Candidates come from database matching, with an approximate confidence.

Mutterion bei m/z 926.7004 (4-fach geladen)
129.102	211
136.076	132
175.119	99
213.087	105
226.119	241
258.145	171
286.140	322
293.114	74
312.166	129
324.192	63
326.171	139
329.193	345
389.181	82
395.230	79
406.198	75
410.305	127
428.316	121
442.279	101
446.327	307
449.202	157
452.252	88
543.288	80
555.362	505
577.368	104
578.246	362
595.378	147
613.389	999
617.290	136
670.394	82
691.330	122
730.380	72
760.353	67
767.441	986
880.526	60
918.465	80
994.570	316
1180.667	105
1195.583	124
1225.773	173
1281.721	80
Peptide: (cam)-VEYELSEEGDEPQYLDLPSTATSVNIPDLLPGR, probability 0.40; alternatively something unlisted, probability 0.60
Peak identities: 129.102 a1, 136.076 Imm-Y, 175.119 y1, 213.087 int. PD, 226.119 int. PQ, 258.145 a2, 286.140 b2, 293.114 int. EY, 312.166 y3-NH3, 326.171 int. DLP, 329.193 y3, 389.181 int. PQY, 406.198 int. YEL, 442.279 y4, 449.202 b3, 555.362 y5, 578.246 b4, 617.290 int. PQYLD, 670.394 y6, 691.330 b5, 730.380 int. PQYLDL, 760.353 b6-H2O, 767.441 y7, 880.526 y8, 994.570 y9, 1180.667 y11, 1281.721 y12

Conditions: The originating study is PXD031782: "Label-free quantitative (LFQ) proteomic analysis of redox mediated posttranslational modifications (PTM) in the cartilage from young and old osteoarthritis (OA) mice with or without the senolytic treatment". Sample: Mus musculus. Sample conditions: strain: C57BL/6; material: knee joint cartilage; health: osteoarthritis (anterior cruciate ligament transection). Proteolysis: trypsin. Spectra from Q Exactive HF.